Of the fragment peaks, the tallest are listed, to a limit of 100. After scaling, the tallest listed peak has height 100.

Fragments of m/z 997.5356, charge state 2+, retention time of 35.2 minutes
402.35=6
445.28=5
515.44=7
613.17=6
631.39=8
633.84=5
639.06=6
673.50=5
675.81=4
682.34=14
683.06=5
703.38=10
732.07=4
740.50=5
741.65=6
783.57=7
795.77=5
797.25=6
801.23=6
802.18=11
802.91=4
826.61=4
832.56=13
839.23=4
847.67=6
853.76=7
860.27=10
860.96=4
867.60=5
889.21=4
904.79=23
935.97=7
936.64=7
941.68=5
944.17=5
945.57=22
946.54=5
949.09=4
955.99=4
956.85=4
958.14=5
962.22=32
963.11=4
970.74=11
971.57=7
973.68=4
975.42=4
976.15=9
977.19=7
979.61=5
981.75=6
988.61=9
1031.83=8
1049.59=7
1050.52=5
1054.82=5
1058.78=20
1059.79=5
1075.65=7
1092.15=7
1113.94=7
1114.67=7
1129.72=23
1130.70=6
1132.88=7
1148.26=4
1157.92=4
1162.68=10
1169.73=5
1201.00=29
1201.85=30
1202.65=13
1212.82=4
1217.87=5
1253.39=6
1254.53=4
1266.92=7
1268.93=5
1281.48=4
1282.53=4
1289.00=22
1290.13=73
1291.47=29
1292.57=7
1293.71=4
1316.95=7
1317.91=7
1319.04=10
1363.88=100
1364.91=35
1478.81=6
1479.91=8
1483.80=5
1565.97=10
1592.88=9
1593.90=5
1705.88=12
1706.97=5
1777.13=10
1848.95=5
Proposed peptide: SVLESDPHALIEGMIIAAK (firm)
Molecular formula: C88H148N22O28S
Monoisotopic mass: 1993.0554 Da
Mass error: +0.6 ppm
Share of listed intensity explained: 45%
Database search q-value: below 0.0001
Precursor neutral mass: 1993.057 Da
Residues the ladder does not order: S1-V2, L3-E4, G13-M14, A18-K19
Peaks accounted for: y4 at 402.35, y5 at 515.44, b6 at 631.39, y13++ at 682.34, y7 at 703.38, y15++ at 783.57, y8 at 832.56, y17++ at 904.79, b9 at 936.64, y9 at 945.57, y9 M+1 at 946.54, p-H2O++ at 988.61, b10 at 1049.59, b10 M+1 at 1050.52, y10 at 1058.78, y10 M+1 at 1059.79, y11 at 1129.72, y11 M+1 at 1130.70, b11 at 1162.68, y12 at 1266.92, b12 at 1291.47, b12 M+1 at 1292.57, y13 at 1363.88, y13 M+1 at 1364.91, y14 at 1478.81, b14 at 1479.91, y15 at 1565.97, b15 at 1592.88, b15 M+1 at 1593.90, b16 at 1705.88, b16 M+1 at 1706.97, b17 at 1777.13

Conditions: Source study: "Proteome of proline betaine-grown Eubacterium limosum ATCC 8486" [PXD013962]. The sample comes from Eubacterium limosum. Sample details: strain: ATCC 8486; material: cells; medium: defined medium with 50 mM proline betaine; treatment: growth substrate proline betaine. Digestion protease: trypsin. Note that the instrument was Orbitrap Fusion. MS2 resolution: low (0.5 m/z tolerance).